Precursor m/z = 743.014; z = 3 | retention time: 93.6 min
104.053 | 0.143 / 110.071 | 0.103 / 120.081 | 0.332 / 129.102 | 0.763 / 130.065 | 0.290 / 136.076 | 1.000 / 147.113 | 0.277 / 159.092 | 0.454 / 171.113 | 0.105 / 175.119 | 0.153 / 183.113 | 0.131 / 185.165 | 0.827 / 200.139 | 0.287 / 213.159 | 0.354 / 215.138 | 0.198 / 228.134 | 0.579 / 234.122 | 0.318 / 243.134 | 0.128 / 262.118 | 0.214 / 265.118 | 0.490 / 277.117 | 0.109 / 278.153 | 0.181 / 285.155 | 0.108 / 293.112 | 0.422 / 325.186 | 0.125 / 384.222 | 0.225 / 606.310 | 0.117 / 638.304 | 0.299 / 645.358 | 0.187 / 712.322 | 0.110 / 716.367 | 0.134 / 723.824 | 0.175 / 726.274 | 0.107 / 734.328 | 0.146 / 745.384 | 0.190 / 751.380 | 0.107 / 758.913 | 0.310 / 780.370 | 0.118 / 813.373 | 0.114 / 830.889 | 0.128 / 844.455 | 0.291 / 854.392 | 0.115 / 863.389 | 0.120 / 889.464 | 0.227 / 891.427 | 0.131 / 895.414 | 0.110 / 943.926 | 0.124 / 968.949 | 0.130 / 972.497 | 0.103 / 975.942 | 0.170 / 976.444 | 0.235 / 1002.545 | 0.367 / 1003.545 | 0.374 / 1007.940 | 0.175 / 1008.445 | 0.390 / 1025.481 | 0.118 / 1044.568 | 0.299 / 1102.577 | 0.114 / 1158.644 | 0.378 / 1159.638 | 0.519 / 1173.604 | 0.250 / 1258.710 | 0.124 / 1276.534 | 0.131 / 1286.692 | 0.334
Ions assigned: 147.113 y1+ +K, 278.153 y2+ +M, 1007.940 y16++, 213.159 b2+ +IV, 863.389 b7+, 129.102 y1-H2O+, 975.942 y16-CH4SO++, 185.165 a2+, 104.053 immonium M, 120.081 immonium F, 159.092 immonium W, 976.444 y16-CH4SO++ 13C, 1008.445 y16++ 13C
Proposed sequence: IVENFMESGNRPEWM(ox)IMK
Confidence in the match: 40%
Lower-ranked matches: IVENFM(ox)ESGNRPEWMIMK 20%
Localization is not certain.
Observed mass: 2226.020 Da
Probable co-eluting peptide: AKLESLVDDLVQR [z=2] - 175.119 y1+, 200.139 b2+, 745.384 y6+, 844.455 y7+, 1044.568 y9+, 1173.604 y10+, 1286.692 y11+

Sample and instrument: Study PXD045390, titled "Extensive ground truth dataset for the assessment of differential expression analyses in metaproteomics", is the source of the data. The proteins had been digested by trypsin. Recorded with HCD fragmentation (instrument: Orbitrap Exploris 480).